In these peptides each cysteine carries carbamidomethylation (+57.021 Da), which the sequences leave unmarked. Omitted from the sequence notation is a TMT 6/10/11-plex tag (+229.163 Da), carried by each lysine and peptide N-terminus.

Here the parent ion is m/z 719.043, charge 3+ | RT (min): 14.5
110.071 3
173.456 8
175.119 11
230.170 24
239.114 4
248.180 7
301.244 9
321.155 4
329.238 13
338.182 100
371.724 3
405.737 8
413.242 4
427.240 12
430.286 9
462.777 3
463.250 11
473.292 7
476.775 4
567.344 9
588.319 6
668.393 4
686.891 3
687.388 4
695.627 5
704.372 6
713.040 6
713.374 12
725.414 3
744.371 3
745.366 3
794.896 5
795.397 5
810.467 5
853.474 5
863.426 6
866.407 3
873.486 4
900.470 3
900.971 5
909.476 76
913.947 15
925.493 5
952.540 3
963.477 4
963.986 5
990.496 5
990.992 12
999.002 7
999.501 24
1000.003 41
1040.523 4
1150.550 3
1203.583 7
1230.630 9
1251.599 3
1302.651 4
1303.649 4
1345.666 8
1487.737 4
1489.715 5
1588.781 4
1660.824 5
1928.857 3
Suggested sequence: VTHTGQVYDDKDYR - 99%
Molecular formula: C89[13C]8H149N23[15N]2O30
Theoretical neutral mass: 2154.1111 Da
Share of listed intensity explained: 72%
Backbone bonds with an ion: 12 of 13
Observed mass: 2154.107 Da
Order not shown by the fragments: K11-D12
Fragment ions: y1 (175.119), y2 (338.182), y4 (810.467), y4²⁺ (405.737), y5 (925.493), y5²⁺ (463.250), y6 (1040.523), y7 (1203.583), y8 (1302.651), y10 (1487.737), y10²⁺ (744.371), y11 (1588.781), y11²⁺ (794.896), y12²⁺ (863.426), y13²⁺ (913.947), b1 (329.238), b2 (430.286), b3 (567.344), b4 (668.393), b5 (725.414), b6 (853.474), b6²⁺ (427.240), b7 (952.540), b7²⁺ (476.775), b9 (1230.630), b10 (1345.666), b12²⁺ (909.476), y2-NH3 (321.155), b12-H2O²⁺ (900.470), a1 (301.244), precursor-H2O³⁺ (713.040), precursor-NH3³⁺ (713.374), int. TH (239.114), int. DK (473.292), int. DDK (588.319), imm H (110.071), cleaved tag (230.170), y11²⁺ iso1 (795.397), b12-H2O²⁺ iso1 (900.971), y8 iso1 (1303.649)

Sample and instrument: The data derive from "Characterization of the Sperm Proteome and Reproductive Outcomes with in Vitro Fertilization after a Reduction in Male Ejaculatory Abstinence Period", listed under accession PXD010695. Organism(s): Homo sapiens. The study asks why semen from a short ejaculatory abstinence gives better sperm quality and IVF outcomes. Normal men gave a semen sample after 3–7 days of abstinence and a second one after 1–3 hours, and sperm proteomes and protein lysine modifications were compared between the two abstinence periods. Experimental condition: material: sperm from semen; clinical group: normal. Cleavage enzyme: trypsin. MS/MS on Orbitrap Fusion, fragmentation by HCD.